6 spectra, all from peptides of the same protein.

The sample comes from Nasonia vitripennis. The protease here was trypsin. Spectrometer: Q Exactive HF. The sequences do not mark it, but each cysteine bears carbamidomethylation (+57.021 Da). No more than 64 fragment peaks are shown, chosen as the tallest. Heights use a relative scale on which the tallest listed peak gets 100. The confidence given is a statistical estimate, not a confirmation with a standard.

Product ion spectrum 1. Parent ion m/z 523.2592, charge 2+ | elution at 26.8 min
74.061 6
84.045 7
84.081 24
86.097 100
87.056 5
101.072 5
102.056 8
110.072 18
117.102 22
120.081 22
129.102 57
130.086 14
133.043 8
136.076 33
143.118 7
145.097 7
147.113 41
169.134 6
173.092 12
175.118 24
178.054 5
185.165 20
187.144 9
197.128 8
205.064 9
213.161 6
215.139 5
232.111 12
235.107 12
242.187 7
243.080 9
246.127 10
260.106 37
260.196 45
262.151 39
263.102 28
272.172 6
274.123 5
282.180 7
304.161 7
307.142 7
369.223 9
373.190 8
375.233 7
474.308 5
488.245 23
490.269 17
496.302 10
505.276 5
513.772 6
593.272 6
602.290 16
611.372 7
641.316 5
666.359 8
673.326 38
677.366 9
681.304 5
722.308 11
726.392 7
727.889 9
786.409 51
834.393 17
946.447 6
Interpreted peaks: immonium L/I 86.10, y7 786.41, y6 673.33, b2 260.11, y1 175.12, y4 488.25, y5 602.29, a2 232.11, b3 373.19, immonium E 102.06, immonium C(cam) 133.04, immonium E-H2O 84.05, y2 304.16, y8 946.45, immonium N 87.06
Proposed peptide: VCLANPSER - 0.99

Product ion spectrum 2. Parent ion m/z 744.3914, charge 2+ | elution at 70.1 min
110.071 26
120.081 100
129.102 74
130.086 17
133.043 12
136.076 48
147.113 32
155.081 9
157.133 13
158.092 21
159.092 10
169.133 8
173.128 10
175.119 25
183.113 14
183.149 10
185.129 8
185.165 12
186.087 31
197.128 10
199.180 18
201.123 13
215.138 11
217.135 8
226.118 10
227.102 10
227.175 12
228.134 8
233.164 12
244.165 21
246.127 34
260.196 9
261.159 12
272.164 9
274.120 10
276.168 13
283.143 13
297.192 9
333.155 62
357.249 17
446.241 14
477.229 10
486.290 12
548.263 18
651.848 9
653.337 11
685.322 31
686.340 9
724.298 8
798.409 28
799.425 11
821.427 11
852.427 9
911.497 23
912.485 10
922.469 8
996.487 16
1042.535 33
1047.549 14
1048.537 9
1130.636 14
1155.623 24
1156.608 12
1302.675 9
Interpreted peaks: immonium F 120.08, y1-H2O 129.10, b3 333.16, y9 1042.54, y1 147.11, b2 186.09, y6 685.32, y7 798.41, immonium H 110.07, y10 1155.62, y8 911.50, a2 158.09, int(LL-CO) 199.18, y5 548.26, y1-NH3 130.09, b4 446.24, int(FL-CO) 233.16, int(FL) 261.16, int(LL) 227.18, y4 477.23, y11(2+) 651.85, y11 1302.68
Proposed peptide: NAFLMLLHADQSK - 0.90

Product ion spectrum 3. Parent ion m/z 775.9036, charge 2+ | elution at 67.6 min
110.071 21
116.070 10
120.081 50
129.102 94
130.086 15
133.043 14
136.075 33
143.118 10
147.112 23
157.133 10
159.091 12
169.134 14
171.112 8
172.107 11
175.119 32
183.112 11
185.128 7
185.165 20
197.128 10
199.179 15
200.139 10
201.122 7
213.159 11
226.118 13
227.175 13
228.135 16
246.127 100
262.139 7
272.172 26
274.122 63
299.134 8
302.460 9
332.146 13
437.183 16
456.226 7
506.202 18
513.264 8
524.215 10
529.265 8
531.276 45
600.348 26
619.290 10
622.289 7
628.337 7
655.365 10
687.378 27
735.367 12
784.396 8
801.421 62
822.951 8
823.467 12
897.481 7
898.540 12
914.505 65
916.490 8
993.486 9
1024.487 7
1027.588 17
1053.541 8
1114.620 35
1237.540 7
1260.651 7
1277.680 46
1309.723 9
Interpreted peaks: a2 246.13, y9 914.51, b2 274.12, y8 801.42, y12 1277.68, y11 1114.62, immonium Y 136.08, y1 175.12, y7 687.38, y6 600.35, b4-H2O 506.20, y10 1027.59, b3 437.18, int(LN) 228.14, int(LL-CO) 199.18, a1 133.04, int(LL) 227.18, int(SL-H2O) 183.11, int(LN-CO) 200.14, b5-H2O 619.29, b4 524.22, int(AV-CO) 143.12, int(NSP) 299.13, int(AV) 171.11, y8-NH3 784.40, y9-NH3 897.48, int(SL) 201.12, y12-NH3 1260.65
Proposed peptide: CIYSLLNSPSAAVR - 0.99

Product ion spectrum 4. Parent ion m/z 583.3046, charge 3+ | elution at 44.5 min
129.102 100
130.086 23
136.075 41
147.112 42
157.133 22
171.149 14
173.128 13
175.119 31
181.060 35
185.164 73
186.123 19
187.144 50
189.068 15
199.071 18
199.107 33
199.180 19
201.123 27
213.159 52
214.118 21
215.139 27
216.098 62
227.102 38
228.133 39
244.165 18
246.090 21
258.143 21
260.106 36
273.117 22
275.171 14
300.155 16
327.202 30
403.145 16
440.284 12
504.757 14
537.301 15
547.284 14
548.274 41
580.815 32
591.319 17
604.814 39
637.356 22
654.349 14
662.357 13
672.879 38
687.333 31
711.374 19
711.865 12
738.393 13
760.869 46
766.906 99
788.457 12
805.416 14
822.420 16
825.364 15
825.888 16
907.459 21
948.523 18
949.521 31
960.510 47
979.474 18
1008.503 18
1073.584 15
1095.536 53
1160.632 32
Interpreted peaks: y1-H2O 129.10, y15(2+) 766.91, b2 216.10, y9 960.51, y1 147.11, y13(2+) 672.88, int(GMA) 260.11, y11(2+) 580.82, y11 1160.63, y1-NH3 130.09, b3 273.12, y12(2+) 637.36, y2-NH3 258.14, b2-NH3 199.07, y16-NH3(2+) 822.42, y10(2+) 537.30, y10 1073.58, y5 547.28, y2 275.17, y14(2+) 738.39, y7 788.46
Proposed peptide: SQGMALSLGDKINSAQK - 0.99

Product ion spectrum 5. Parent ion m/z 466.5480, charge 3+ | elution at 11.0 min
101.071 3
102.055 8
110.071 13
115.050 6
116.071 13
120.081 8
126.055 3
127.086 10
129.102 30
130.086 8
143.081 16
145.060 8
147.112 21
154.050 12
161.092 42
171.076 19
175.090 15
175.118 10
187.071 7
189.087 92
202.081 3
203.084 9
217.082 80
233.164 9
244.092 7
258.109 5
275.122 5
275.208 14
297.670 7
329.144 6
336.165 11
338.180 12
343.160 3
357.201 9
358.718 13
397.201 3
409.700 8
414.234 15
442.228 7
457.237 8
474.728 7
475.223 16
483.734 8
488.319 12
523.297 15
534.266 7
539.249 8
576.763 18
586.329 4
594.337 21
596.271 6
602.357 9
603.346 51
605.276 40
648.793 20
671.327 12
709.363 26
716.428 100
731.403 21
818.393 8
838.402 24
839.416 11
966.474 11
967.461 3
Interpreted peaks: b2 189.09, a2 161.09, y11(2+) 605.28, y6 709.36, y7 838.40, y5 594.34, y12(2+) 648.79, b2-H2O 171.08, y10(2+) 576.76, y8-NH3(2+) 475.22, y4 523.30, y2 338.18, y1 175.12, y9-H2O(2+) 539.25, y8(2+) 483.73, immonium E 102.06, y8-H2O(2+) 474.73, y5(2+) 297.67, int(GGE) 244.09, y11-H2O(2+) 596.27, int(SGG) 202.08, immonium Q 101.07
Proposed peptide: TSGGEQEDAGKYR - 0.99

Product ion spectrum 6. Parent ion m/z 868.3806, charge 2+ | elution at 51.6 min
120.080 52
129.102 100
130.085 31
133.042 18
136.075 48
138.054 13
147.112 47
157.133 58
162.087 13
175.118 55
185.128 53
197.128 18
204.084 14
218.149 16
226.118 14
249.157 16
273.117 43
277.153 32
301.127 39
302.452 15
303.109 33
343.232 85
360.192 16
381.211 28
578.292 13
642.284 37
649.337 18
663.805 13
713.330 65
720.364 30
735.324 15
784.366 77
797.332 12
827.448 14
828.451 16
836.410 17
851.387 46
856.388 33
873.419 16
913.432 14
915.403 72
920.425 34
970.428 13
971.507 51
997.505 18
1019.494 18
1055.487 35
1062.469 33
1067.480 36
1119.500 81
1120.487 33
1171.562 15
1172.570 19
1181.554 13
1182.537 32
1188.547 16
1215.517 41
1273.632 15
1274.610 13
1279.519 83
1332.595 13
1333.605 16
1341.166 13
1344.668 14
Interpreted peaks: y1-H2O 129.10, y11 1279.52, y10 1119.50, y7 784.37, y8 915.40, y6 713.33, a2 157.13, b2 185.13, immonium F 120.08, immonium Y 136.08, y1 147.11, int(SGQ) 273.12, y11-CH4SO 1215.52, y5 642.28, y10-CH4SO 1055.49, y9 1062.47, y1-NH3 130.09, y7-CH4SO 720.36, y3 381.21, immonium C(cam) 133.04, y2 218.15, y5-CH4SO 578.29
Proposed peptide: ALSGQCGFMAANM[+15.9949]YAK - 0.99

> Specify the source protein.
Coatomer subunit beta (100114081, A0A7M7GBU4).

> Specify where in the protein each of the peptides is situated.
NAFLMLLHADQSK (193-205), VCLANPSER (235-243), CIYSLLNSPSAAVR (249-262), TSGGEQEDAGKYR (368-380), ALSGQCGFMAANMYAK (884-899), SQGMALSLGDKINSAQK (933-949).

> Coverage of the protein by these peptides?
That is 82 of 959 residues, so 9%.